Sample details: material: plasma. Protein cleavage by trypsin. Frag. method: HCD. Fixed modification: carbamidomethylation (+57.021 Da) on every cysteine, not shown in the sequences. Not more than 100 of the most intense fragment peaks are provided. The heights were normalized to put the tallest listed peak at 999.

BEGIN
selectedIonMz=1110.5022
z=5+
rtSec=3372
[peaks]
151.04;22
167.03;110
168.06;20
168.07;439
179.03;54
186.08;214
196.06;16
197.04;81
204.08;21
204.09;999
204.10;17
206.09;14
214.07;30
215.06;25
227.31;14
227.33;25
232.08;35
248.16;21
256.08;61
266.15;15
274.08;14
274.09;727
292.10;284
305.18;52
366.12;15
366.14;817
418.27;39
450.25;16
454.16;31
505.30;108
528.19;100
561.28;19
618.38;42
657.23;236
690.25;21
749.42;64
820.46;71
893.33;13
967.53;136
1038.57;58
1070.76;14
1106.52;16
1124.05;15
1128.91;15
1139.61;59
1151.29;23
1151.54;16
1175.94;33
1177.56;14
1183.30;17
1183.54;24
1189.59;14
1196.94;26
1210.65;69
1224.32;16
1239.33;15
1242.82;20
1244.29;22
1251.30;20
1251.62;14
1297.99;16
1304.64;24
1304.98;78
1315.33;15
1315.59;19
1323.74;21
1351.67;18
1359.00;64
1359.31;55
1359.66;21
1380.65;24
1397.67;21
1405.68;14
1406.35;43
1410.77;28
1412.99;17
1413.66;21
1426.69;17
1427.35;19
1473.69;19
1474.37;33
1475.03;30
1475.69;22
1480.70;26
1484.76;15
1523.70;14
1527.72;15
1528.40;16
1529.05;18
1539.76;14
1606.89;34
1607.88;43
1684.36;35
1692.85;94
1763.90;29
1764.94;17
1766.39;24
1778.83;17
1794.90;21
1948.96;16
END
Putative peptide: QLAHQSN(HexNAc4Hex6NeuAc2)STNIFFSPVSIATAFAMLSLGTK
Probability correct: 90%
Theoretical neutral mass: 5547.4530 Da
Error: +3.9 ppm
Intensity explained: 74%
Backbone bonds with an ion: 15 of 29
Precursor neutral mass: 5547.475 Da
Order not fixed by the main ion series: Q1-H4, Q5-S14, P15-V16, T29-K30
Explained peaks:
  204.09 HexNAc
  366.14 HexHexNAc
  274.09 NeuAc-H2O
  168.07 HexNAc-2H2O
  292.10 NeuAc
  657.23 HexHexNAcNeuAc
  186.08 HexNAc-H2O
  967.53 y(9)
  505.30 y(5)
  528.19 Hex2HexNAc
  1692.85 Y1^2
  1304.98 Y4^3 isotope
  820.46 y(8)
  1210.65 y(12)
  749.42 y(7)
  1139.61 y(11)
  1038.57 y(10)
  305.18 y(3)
  1607.88 y(16) isotope
  618.38 y(6)
  418.27 y(4)
  1606.89 y(16)
  1410.77 y(14)
  1304.64 Y4^3
  1323.74 y(13)
  248.16 y(2)
  561.28 b(5)-NH3
  450.25 b(4)
  1128.91 Y1^3
  1177.56 b(11)-NH3